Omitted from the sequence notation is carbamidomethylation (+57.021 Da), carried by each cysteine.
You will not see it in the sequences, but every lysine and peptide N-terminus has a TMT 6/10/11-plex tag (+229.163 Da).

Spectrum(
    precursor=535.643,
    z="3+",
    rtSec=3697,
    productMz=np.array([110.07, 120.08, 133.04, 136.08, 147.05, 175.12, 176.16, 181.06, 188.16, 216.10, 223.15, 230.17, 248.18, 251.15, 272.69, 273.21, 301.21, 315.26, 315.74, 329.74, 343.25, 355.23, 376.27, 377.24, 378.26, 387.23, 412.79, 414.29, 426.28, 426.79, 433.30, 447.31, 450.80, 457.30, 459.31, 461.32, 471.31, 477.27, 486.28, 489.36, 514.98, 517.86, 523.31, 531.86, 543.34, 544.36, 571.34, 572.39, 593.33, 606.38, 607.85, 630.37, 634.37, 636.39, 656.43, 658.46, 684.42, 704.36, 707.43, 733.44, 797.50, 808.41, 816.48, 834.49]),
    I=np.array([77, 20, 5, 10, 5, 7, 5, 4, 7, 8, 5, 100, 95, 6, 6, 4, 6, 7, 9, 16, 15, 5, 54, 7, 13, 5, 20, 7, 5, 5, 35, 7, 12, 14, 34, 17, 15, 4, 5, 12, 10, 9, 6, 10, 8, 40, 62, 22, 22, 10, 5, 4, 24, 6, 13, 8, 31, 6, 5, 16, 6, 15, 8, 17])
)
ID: LNNIISQCGK 0.99
PTMs: only the fixed ones
Theoretical neutral mass: 1603.9122 Da
Backbone bonds with an ion: 8 of 9
Taxon: Mus musculus
Neutral mass: 1603.907 Da
Stretches of unproven order: S6-Q7
Peak annotations: 133.04: imm C(cam); 230.17: tag ion; 315.26: a(1); 343.25: b(1); 376.27: y(1); 433.30: y(2); 457.30: b(2); 543.34: a(3); 571.34: b(3); 593.33: y(3); 656.43: a(4); 684.42: b(4); 704.36: y(4)-NH3; 797.50: b(5); 808.41: y(5)

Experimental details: Sample: Mus musculus. The protease used was trypsin. Which instrument and fragmentation? Q Exactive Plus and HCD.